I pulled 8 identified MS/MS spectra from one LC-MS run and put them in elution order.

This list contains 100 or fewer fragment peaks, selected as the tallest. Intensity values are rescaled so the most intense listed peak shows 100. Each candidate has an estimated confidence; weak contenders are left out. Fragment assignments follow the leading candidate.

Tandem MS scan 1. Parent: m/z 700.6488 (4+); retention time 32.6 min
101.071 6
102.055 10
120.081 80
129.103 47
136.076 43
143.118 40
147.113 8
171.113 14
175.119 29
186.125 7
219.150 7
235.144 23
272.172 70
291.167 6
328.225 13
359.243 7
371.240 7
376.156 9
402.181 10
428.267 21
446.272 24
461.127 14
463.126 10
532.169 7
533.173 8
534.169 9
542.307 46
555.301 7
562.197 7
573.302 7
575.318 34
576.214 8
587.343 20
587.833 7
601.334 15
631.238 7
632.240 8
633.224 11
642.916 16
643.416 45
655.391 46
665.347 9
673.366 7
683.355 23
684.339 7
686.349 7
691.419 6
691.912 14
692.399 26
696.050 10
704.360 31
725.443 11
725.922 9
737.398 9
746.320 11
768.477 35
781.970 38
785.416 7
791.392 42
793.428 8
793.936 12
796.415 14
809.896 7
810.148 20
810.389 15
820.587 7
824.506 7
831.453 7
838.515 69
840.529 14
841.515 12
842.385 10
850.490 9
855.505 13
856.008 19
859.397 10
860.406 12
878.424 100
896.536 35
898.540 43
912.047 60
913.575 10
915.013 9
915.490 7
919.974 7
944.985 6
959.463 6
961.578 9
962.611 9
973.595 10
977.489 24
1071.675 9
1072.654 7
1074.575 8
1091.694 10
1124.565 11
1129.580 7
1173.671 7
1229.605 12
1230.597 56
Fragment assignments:
175.119,y1
359.243,y3
446.272,y4
575.318,y5
704.360,y6
791.392,y7
878.424,y8
977.489,y9
1124.565,y10
820.587,b7
1091.694,b10
781.970,b14 2+
838.515,b15 2+
912.047,b16 2+
961.578,b17 2+
428.267,y4-H2O
686.349,y6-H2O
860.406,y8-H2O
102.055,imm. E
120.081,imm. F
Possible identities:
1) IKLRPLVAAEKDDLLFVSSEESAIR	firm, 99%
PTMs: none
Precursor error: +4.2 ppm
Bonds covered: 12 of 24
Source protein: Glutamate synthase large subunit archaeal subunit 1 (MMP0080, Q6M138)
Protein's organism: Methanococcus maripaludis
Order not fixed by the main ion series: I1-V7, A8-E10, K11-L14, A23-I24

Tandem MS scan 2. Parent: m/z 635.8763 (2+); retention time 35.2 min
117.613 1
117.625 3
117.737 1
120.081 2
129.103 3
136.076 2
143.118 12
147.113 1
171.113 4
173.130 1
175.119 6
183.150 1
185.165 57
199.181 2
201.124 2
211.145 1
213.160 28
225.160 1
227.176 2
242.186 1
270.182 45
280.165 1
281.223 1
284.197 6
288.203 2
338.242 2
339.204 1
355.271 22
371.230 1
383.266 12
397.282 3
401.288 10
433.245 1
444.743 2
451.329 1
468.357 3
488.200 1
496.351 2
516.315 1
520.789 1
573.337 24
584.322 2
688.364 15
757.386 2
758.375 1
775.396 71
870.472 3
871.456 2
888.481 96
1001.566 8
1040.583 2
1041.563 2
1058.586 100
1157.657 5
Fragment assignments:
175.119,y1
288.203,y2
401.288,y3
516.315,y4
573.337,y5
688.364,y6
775.396,y7
888.481,y8
444.743,y8 2+
1001.566,y9
1058.586,y10
1157.657,y11
213.160,b2
270.182,b3
383.266,b4
496.351,b5
757.386,y7-H2O
758.375,y7-NH3
871.456,y8-NH3
1040.583,y10-H2O
1041.563,y10-NH3
520.789,y10-H2O 2+
185.165,a2
242.186,a3
355.271,a4
468.357,a5
143.118,GI-CO internal
171.113,GI internal
173.130,LS-CO internal
199.181,IL-CO internal
201.124,LS internal
227.176,IL internal
284.197,GIL internal
371.230,GILS internal
Possible identities:
1) LVGILSDGDILR	firm, 99%
PTMs: none
Precursor error: +6.9 ppm
Bonds covered: 11 of 11
Source protein: Conserved hypothetical archaeal protein with 2 CBS domains (MMP0407, Q6M064)
Protein's organism: Methanococcus maripaludis
Order not fixed by the main ion series: none

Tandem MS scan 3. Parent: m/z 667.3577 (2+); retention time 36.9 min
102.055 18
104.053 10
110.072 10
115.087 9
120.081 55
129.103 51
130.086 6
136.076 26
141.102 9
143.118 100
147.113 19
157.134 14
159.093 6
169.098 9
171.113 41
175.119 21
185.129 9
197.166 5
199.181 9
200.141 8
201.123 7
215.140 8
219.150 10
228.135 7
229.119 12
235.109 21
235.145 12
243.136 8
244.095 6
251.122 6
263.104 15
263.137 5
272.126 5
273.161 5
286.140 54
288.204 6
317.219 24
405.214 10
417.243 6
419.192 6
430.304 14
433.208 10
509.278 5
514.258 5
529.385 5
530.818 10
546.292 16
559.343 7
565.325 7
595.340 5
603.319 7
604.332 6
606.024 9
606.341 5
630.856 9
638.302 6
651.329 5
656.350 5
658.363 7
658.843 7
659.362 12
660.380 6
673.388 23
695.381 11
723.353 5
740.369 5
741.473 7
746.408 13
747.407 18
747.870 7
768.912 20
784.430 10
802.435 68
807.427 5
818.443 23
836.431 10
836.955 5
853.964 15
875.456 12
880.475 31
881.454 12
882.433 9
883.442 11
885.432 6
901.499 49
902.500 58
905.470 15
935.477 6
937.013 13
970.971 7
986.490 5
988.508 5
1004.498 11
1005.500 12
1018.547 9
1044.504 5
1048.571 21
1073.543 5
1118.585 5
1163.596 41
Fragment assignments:
147.113,y1
317.219,y3
430.304,y4
559.343,y5
673.388,y6
802.435,y7
901.499,y8
1048.571,y9
1163.596,y10
171.113,b2
286.140,b3
433.208,b4
129.103,y1-H2O
130.086,y1-NH3
143.118,a2
405.214,a4
658.843,parent-NH3 2+
102.055,imm. E
120.081,imm. F
Possible identities:
1) GIDFVENELGLK	firm, 99%
PTMs: none
Precursor error: +6.2 ppm
Bonds covered: 9 of 11
Source protein: N(4)-bis(aminopropyl)spermidine synthase C-terminal domain-containing protein (MMP1657, Q6LWQ1)
Protein's organism: Methanococcus maripaludis
Order not fixed by the main ion series: G1-I2, G10-L11

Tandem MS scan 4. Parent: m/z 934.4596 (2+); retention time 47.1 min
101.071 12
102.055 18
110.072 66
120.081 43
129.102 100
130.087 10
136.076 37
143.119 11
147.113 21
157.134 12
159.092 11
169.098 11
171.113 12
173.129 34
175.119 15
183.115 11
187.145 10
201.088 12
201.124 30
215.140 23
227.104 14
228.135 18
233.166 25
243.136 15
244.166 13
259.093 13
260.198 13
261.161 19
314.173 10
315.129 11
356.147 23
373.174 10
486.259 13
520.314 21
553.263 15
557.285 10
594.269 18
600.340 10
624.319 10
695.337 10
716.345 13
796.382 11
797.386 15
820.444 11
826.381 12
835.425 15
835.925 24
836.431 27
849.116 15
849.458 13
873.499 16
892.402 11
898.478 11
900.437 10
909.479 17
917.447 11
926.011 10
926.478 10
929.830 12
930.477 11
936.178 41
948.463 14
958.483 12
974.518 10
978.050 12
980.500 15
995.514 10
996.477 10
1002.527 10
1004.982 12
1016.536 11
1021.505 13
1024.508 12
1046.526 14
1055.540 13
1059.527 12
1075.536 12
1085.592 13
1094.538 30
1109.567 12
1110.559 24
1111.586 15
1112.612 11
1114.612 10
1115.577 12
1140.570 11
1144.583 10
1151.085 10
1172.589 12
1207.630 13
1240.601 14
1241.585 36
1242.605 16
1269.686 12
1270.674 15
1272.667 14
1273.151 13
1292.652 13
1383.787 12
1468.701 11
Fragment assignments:
147.113,y1
553.263,y5
695.337,y7
796.382,y8
909.479,y9
980.500,y10
1109.567,y11
1240.601,y12
201.124,b2
129.102,y1-H2O
130.087,y1-NH3
183.115,b2-H2O
173.129,a2
244.166,a3
102.055,imm. E
136.076,imm. Y
Possible identities:
1) TVAENIMEALTAAGYEGK	firm, 99%
PTMs: none
Precursor error: +0.7 ppm
Bonds covered: 9 of 17
Source protein: Methyl coenzyme M reductase, component A2 (atwA, Q6LZK7)
Protein's organism: Methanococcus maripaludis
Order not fixed by the main ion series: T1-V2, A3-I6, G14-G17

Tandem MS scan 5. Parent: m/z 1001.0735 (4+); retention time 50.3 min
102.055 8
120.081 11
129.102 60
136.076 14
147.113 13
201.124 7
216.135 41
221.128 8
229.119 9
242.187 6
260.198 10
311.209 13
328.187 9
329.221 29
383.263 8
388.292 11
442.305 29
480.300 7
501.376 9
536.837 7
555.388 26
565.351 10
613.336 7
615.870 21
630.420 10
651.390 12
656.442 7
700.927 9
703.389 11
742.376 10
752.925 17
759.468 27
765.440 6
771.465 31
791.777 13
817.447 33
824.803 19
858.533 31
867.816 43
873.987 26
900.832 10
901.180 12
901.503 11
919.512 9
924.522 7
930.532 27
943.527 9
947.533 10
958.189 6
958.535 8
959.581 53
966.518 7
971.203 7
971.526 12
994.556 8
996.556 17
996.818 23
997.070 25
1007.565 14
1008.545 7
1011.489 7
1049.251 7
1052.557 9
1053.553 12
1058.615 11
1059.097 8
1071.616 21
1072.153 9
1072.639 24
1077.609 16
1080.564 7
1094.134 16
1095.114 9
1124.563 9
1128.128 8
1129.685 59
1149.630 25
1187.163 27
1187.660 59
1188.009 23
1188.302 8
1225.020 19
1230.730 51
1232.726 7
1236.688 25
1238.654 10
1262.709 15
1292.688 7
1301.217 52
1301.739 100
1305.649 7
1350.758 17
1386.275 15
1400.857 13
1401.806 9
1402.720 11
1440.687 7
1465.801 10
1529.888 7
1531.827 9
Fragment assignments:
147.113,y1
260.198,y2
388.292,y3
501.376,y4
630.420,y5
759.468,y6
858.533,y7
959.581,y8
480.300,y8 2+
536.837,y9 2+
1129.685,y10
565.351,y10 2+
1230.730,y11
615.870,y11 2+
651.390,y12 2+
1400.857,y13
700.927,y13 2+
1529.888,y14
765.440,y14 2+
943.527,y18 2+
1007.565,y19 2+
1071.616,y20 2+
1077.609,y30 3+
1149.630,y32 3+
1225.020,y34 3+
1262.709,y35 3+
216.135,b2
329.221,b3
442.305,b4
555.388,b5
656.442,b6
771.465,b7
703.389,b13 2+
752.925,b14 2+
817.447,b15 2+
873.987,b16 2+
930.532,b17 2+
1058.615,b19 2+
1094.134,b20 2+
1187.163,b22 2+
791.777,b22 3+
1236.688,b23 2+
824.803,b23 3+
1301.217,b24 2+
867.816,b24 3+
1350.758,b25 2+
900.832,b25 3+
1386.275,b26 2+
924.522,b26 3+
958.189,b27 3+
129.102,y1-H2O
242.187,y2-H2O
311.209,b3-H2O
1292.688,b24-NH3 2+
996.556,parent-H2O 4+
996.818,parent-NH3 4+
201.124,TV internal
229.119,VE internal
328.187,VEV internal
102.055,imm. E
997.070,parent-NH3 4+ isotope
1187.660,b22 2+ isotope
Possible identities:
1) SKILITDPLHESAVEILKQAGEVEVATGLTVEELKLK	firm, 99%
PTMs: none
Precursor error: +7.5 ppm
Bonds covered: 29 of 36
Source protein: D-3-phosphoglycerate dehydrogenase (serA, Q6LWW6)
Protein's organism: Methanococcus maripaludis
Order not fixed by the main ion series: S1-K2, P8-A13, G21-E22

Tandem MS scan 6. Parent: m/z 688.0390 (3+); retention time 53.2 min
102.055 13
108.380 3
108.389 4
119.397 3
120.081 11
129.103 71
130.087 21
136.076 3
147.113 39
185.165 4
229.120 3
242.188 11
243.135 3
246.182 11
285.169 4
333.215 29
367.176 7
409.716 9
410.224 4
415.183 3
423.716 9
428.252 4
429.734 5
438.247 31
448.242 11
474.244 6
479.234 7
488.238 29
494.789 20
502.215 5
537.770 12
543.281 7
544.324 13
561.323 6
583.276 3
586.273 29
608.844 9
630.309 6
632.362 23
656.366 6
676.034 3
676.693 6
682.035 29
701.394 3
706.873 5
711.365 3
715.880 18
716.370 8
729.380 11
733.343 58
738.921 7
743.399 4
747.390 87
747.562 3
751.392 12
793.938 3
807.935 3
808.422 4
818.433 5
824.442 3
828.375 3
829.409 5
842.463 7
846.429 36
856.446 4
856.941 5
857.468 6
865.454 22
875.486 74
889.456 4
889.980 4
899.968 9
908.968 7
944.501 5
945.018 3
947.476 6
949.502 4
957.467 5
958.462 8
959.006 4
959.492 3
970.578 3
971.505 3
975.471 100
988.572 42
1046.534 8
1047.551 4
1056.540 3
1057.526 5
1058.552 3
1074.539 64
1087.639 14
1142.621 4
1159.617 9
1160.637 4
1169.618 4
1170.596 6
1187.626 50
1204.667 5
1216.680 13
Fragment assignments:
147.113,y1
246.182,y2
333.215,y3
448.242,y4
561.323,y5
632.362,y6
747.390,y7
875.486,y8
438.247,y8 2+
988.572,y9
494.789,y9 2+
1087.639,y10
544.324,y10 2+
1216.680,y11
608.844,y11 2+
738.921,y13 2+
285.169,b2
586.273,b4
733.343,b5
367.176,b5 2+
846.429,b6
423.716,b6 2+
975.471,b7
488.238,b7 2+
1074.539,b8
537.770,b8 2+
1187.626,b9
715.880,b11 2+
751.392,b12 2+
807.935,b13 2+
865.454,b14 2+
908.968,b15 2+
129.103,y1-H2O
130.087,y1-NH3
729.380,y7-H2O
857.468,y8-H2O
429.734,y8-NH3 2+
959.006,y16-NH3 2+
829.409,b6-NH3
957.467,b7-H2O
479.234,b7-H2O 2+
1169.618,b9-H2O
1170.596,b9-NH3
706.873,b11-H2O 2+
856.446,b14-H2O 2+
856.941,b14-NH3 2+
899.968,b15-H2O 2+
949.502,b16-H2O 2+
818.433,a6
947.476,a7
682.035,parent-H2O 3+
229.120,EV internal
242.188,LK internal
243.135,IE internal
415.183,DALD internal
428.252,LKDA internal
102.055,imm. E
120.081,imm. F
Possible identities:
1) QRWDFIEVLKDALDSVK	firm, 99%
PTMs: none
Precursor error: +2.8 ppm
Bonds covered: 14 of 16
Source protein: CBS domain-containing protein (MMP1016, Q6LYH5)
Protein's organism: Methanococcus maripaludis
Order not fixed by the main ion series: Q1-R2, W3-D4

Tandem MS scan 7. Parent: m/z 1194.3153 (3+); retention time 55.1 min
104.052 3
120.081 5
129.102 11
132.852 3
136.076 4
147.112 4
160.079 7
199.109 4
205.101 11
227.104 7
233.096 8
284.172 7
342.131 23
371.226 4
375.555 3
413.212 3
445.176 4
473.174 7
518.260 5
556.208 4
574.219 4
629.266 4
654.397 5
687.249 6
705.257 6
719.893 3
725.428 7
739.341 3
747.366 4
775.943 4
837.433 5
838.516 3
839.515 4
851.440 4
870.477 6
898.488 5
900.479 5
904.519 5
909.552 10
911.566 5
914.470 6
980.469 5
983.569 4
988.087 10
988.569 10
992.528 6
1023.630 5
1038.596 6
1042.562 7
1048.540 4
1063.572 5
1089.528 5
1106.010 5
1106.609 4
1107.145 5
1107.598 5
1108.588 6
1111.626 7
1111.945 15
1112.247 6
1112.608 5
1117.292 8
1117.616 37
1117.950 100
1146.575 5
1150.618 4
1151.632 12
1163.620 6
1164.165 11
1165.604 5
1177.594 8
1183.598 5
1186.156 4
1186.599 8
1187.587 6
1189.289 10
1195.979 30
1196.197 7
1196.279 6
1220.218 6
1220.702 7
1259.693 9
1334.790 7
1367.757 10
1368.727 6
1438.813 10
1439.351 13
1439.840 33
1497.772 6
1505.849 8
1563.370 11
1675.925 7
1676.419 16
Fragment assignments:
147.112,y1
284.172,y2
413.212,y3
654.397,y5
725.428,y6
838.516,y7
909.552,y8
775.943,y14 2+
1106.609,y21 2+
1438.813,y27 2+
233.096,b2
574.219,b5
705.257,b6
129.102,y1-H2O
556.208,b5-H2O
687.249,b6-H2O
1063.572,b20-H2O 2+
205.101,a2
104.052,imm. M
839.515,y7 isotope
Possible identities:
1) MTPEDMPIDLILHTPGGLVLASEQIAIALKEHK	good, 90%
PTMs: none
Precursor error: +5.5 ppm
Bonds covered: 12 of 32
Source protein: ClpP class serine protease (MMP0023, Q6M194)
Protein's organism: Methanococcus maripaludis
Order not fixed by the main ion series: M1-T2, P3-D5, P7-L12, H13-V19, L20-I25, L29-K30

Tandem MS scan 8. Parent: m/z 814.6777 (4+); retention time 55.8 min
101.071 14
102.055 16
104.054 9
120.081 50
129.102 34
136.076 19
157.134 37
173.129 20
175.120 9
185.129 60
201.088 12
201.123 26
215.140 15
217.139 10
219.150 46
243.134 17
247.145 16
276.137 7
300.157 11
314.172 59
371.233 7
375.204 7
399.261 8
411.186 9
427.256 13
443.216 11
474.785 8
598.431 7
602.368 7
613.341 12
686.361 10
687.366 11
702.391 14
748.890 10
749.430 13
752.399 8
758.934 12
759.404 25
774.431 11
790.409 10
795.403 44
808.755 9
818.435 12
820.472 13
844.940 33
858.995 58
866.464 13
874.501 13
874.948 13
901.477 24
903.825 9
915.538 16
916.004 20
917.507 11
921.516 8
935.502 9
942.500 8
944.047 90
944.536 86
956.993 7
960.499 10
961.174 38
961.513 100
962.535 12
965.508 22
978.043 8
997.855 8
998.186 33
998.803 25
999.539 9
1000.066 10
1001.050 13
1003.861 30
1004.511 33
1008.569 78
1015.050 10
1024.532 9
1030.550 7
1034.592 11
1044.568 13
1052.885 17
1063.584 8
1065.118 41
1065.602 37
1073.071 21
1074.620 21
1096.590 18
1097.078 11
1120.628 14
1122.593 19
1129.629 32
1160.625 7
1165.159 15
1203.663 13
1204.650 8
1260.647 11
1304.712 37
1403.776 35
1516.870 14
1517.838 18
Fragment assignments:
175.120,y1
602.368,y5
749.430,y6
820.472,y7
474.785,y8 2+
1063.584,y9
687.366,y11 2+
795.403,y13 2+
844.940,y14 2+
901.477,y15 2+
965.508,y16 2+
1015.050,y17 2+
1096.590,y18 2+
1160.625,y19 2+
903.825,y22 3+
961.174,y24 3+
1003.861,y25 3+
1052.885,y26 3+
247.145,b2
375.204,b3
956.993,y16-NH3 2+
219.150,a2
101.071,imm. Q
102.055,imm. E
120.081,imm. F
136.076,imm. Y
961.513,y24 3+ isotope
Possible identities:
1) VFQGDLFEKYVQLVSEYFDKAFTTKPR	firm, 99%
PTMs: none
Precursor error: +5.1 ppm
Bonds covered: 18 of 26
Source protein: Ribosomal RNA large subunit methyltransferase E (rlmE, Q6LZL8)
Protein's organism: Methanococcus maripaludis
Order not fixed by the main ion series: G4-D5, L6-E8, S15-E16, Y17-F18, T23-P26
Probable second peptide in the scan: LAELEGISLIVTELSTDELLKR (3+, m/z 814.80): b2 185.129, b3 314.172, b4 427.256, y7 874.501, y9 1074.620, y10 1203.663, y11 1304.712, y12 1403.776, y13 1516.870

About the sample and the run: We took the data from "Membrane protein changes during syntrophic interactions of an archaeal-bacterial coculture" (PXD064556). The study's record names Nitratidesulfovibrio vulgaris str. Hildenborough and Methanococcus maripaludis S2. Sample details: treatment: monoculture; material: whole cells; medium: CCMA medium, anaerobic, 37 °C; time: stationary phase. Proteolysis was carried out with trypsin. The mass spectrometer used was Orbitrap Exploris 480, with HCD as the fragmentation method.